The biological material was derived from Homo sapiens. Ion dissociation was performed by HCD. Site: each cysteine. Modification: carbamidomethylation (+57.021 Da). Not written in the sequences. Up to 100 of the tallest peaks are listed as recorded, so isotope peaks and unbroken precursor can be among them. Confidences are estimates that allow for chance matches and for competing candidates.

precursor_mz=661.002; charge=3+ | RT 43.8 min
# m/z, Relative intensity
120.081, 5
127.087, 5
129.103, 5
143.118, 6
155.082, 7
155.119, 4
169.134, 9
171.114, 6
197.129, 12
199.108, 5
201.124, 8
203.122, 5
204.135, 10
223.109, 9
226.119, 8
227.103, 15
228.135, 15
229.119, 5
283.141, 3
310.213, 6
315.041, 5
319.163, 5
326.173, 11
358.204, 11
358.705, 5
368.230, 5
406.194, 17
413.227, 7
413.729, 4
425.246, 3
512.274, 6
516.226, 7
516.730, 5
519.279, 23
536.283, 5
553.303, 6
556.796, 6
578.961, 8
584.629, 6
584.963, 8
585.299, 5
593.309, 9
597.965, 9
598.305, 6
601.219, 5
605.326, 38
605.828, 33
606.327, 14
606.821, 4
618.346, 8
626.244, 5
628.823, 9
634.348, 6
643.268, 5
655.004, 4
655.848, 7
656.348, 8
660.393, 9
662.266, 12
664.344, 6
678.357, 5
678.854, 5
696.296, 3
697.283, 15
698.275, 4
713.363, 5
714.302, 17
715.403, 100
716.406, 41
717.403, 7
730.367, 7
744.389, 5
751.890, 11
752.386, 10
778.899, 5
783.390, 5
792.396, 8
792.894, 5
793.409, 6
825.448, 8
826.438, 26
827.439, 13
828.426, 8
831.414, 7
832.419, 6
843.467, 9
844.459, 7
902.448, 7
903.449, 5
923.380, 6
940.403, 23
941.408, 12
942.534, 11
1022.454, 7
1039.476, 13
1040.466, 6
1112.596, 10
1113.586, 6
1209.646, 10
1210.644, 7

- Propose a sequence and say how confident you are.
  LDANDNAPEVVQPVLSDGK
Estimated confidence: confident
Lower-ranked matches: n/a

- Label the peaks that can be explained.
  [(204.135, "y2"), (319.163, "y3"), (406.194, "y4"), (519.279, "y5"), (618.346, "y6"), (715.403, "y7"), (358.204, "y7^2"), (843.467, "y8"), (942.534, "y9"), (634.348, "y12^2"), (584.963, "y17^3"), (229.119, "b2"), (643.268, "b6"), (714.302, "b7"), (940.403, "b9"), (1039.476, "b10"), (129.103, "y1-H2O"), (825.448, "y8-H2O"), (826.438, "y8-NH3"), (413.227, "y8-H2O^2"), (626.244, "b6-NH3"), (696.296, "b7-H2O"), (697.283, "b7-NH3"), (923.380, "b9-NH3"), (1022.454, "b10-NH3"), (201.124, "a2"), (655.004, "parent-H2O^3"), (169.134, "int PV-CO"), (197.129, "int PV"), (199.108, "int PE-CO"), (226.119, "int QP"), (227.103, "int PE"), (228.135, "int VQ"), (283.141, "int NAP"), (310.213, "int PVL"), (326.173, "int PEV"), (512.274, "int PVLSD"), (553.303, "int PEVVQ"), (358.705, "y7^2 M+1"), (413.729, "y8-H2O^2 M+1"), (585.299, "y17^3 M+1"), (716.406, "y7 M+1"), (717.403, "y7 M+2"), (827.439, "y8-NH3 M+1"), (941.408, "b9 M+1")]